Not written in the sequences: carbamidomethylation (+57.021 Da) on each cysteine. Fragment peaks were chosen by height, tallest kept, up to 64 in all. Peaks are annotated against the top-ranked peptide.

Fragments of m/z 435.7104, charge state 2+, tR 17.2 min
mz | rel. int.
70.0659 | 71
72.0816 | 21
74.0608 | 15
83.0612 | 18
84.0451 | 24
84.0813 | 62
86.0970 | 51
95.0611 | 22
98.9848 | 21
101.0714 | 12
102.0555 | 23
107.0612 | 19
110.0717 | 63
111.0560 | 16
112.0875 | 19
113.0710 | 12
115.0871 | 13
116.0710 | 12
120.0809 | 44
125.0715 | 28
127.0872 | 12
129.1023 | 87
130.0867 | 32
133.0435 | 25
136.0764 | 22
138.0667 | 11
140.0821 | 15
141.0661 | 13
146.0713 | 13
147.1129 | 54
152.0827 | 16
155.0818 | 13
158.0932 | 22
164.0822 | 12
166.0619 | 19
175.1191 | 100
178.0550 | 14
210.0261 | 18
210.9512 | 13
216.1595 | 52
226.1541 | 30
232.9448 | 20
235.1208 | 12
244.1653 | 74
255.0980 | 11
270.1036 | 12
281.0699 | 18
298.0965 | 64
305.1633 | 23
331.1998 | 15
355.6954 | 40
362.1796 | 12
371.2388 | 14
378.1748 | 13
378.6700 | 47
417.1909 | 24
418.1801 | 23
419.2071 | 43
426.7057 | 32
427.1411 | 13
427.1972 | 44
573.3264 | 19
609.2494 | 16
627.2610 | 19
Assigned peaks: 147.11 -> y1 +K | 244.17 -> y2 +P | 331.20 -> y3 +S | 573.33 -> y5 +EL | 355.70 -> y6^2 +H | 298.10 -> b2 +CH | 427.14 -> b3 +E | 627.26 -> b5 +LS | 129.10 -> y1-H2O | 130.09 -> y1-NH3 | 226.15 -> y2-H2O | 609.25 -> b5-H2O | 133.04 -> a1 | 270.10 -> a2 | 426.71 -> precursor-H2O^2 | 427.20 -> precursor-NH3^2 | 70.07 -> P immonium | 84.05 -> E-H2O immonium | 84.08 -> K-NH3 immonium | 86.10 -> L/I immonium | 102.06 -> E immonium | 110.07 -> H immonium
Call: CHELSPK
P(correct): 99%
Modified residues: only the fixed ones; Chemical formula: C36H59N11O12S; Theoretical neutral mass: 869.4065 Da; Precursor mass error: -0.3 ppm; Bond coverage: 6 of 6; Protein: Testin (Tes, P47226); Organism: Mus musculus; Neutral mass: 869.406 Da

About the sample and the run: The sample was taken from Mus musculus. The study asks whether glycolipid- and galectin-driven (GL-Lect) endocytosis operates in mouse intestinal enterocytes. Galectins in jejunum enterocyte lysates were enriched with lactose beads and identified by MS. His-tagged galectin-3 bound to jejunum (versus PBS alone) was pulled down with Ni-NTA to identify its binding partners. Experimental condition: strain: C57BL/6; material: jejunum enterocytes. The digest was prepared with trypsin. MS2 fragmentation method: HCD.